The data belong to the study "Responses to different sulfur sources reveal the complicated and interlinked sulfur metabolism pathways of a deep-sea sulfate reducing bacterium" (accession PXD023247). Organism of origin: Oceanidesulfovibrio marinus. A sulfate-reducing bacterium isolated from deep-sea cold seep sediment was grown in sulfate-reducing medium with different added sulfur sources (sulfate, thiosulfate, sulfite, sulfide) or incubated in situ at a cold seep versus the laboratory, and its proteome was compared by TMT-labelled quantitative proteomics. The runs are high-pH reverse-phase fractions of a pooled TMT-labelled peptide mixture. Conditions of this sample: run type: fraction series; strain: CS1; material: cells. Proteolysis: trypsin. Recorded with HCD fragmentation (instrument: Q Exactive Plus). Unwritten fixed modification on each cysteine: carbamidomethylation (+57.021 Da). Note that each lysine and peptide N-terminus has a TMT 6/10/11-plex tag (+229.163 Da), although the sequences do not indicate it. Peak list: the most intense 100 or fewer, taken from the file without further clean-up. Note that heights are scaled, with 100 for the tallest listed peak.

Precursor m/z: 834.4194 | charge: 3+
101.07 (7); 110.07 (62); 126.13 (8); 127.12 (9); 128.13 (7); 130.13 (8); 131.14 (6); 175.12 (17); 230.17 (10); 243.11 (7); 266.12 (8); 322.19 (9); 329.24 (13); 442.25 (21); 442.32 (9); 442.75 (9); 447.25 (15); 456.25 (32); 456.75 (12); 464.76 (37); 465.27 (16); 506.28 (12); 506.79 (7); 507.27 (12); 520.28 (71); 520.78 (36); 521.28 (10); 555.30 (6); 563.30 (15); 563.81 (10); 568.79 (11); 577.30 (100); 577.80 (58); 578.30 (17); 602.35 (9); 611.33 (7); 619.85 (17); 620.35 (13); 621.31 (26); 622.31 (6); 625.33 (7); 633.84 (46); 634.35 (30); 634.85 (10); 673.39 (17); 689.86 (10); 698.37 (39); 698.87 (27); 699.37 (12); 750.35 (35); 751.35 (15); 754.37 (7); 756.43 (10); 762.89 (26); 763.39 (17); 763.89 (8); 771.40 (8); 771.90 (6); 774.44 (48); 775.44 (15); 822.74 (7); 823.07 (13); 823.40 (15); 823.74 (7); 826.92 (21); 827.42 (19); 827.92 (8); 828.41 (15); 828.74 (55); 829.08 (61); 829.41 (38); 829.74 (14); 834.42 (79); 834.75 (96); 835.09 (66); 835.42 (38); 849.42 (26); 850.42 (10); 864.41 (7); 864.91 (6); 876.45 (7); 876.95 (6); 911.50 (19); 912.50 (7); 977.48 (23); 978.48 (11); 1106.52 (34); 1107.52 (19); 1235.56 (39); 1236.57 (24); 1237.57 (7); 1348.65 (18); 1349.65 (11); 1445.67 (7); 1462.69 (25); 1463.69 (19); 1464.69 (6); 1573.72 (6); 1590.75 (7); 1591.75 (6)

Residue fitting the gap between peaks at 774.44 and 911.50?
Measured gap 137.06 versus residue mass 137.06: a match to histidine (H).

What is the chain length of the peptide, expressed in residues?
19 amino acid residues.

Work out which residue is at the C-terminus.
R, that is, arginine.

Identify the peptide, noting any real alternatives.
VICATHQNLEEQVENGQFR
Confidence: 0.99

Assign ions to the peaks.
b8++ 577.30
precursor+++ 13C 834.75
precursor+++ 834.42
b7++ 520.28
precursor+++ 13C2 835.09
H immonium 110.07
precursor-NH3+++ 13C 829.08
b8++ 13C 577.80
precursor-NH3+++ 828.74
b5 774.44
b9++ 633.84
b10++ 698.37
y10 1235.56
precursor-NH3+++ 13C2 829.41
precursor+++ 13C3 835.42
b7++ 13C 520.78
y6 750.35
y9 1106.52
b6++ 456.25
b9++ 13C 634.35
b10++ 13C 698.87
b11++ 762.89
y7 849.42
y5 621.31
y12 1462.69
y10 13C 1236.57
y8 977.48
b12++ 826.92
b6 911.50
y12 13C 1463.69
y9 13C 1107.52
b12++ 13C 827.42
y11 1348.65
b11++ 13C 763.39
b4 673.39
b8++ 13C2 578.30
y1 175.12
b5 13C 775.44
y6 13C 751.35
b6-H2O++ 447.25
precursor-NH3+++ 13C3 829.74
b1 329.24
b6++ 13C 456.75
y4 507.27
b10++ 13C2 699.37
y11 13C 1349.65
b8-NH3++ 568.79
y8 13C 978.48
y7 13C 850.42
cleaved tag 230.17
b7++ 13C2 521.28
b10-NH3++ 689.86
b5-H2O 756.43
b9++ 13C2 634.85
reporter ion 127.12
b2 442.32
b3 602.35
y2 322.19
b12++ 13C2 827.92
reporter ion 126.13
b11++ 13C2 763.89
internal HQ 266.12
reporter ion 130.13
reporter ion 128.13
internal QN 243.11
y10 13C2 1237.57
b6 13C 912.50
y14++ 864.41
y13 1590.75
b13++ 876.45
b9-NH3++ 625.33
Q immonium 101.07
y12-NH3 1445.67
b11-NH3++ 754.37
y13-NH3 1573.72
y13 13C 1591.75
y5 13C 622.31
y14++ 13C 864.91
reporter ion 131.14
b13++ 13C 876.95
y12 13C2 1464.69

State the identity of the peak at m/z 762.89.
That peak, m/z 762.89, is b11++: the first 11 residues (VICATHQNLEE), charge 2+.

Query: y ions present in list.
y1, y2, y4, y5, y6, y7, y8, y9, y10, y11, y12, y13 and y14.

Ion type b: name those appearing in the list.
b1, b2, b3, b4, b5, b6, b7, b8, b9, b10, b11, b12 and b13.